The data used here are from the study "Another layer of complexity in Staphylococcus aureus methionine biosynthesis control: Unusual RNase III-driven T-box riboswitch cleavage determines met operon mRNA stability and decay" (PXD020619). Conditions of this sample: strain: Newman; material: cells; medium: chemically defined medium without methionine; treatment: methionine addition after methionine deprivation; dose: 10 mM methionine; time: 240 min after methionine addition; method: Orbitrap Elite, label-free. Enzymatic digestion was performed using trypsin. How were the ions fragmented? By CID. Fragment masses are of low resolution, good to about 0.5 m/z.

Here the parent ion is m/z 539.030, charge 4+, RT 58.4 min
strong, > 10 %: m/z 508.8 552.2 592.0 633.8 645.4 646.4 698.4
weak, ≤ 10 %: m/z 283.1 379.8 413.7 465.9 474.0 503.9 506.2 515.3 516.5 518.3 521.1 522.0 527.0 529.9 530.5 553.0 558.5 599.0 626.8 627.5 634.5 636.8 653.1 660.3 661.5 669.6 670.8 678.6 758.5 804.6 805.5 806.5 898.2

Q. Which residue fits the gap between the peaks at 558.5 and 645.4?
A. The spacing of 86.9 matches serine (S), whose residue mass is 87.0.

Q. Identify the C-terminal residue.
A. Lysine [K].

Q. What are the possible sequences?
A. SSLHHQALNDYEISQAIVK, confident

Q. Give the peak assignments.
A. y5+ at 558.5, y6+ at 645.4, y7+ at 758.5, y7++ at 379.8, b10++ at 552.2, b11++ at 633.8, b12++ at 698.4, b12+++ at 465.9, b13+++ at 503.9, b16++ at 898.2

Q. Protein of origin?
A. Uncharacterized protein (NWMN_1381, A0A0H3KGK7), residues 109 to 127.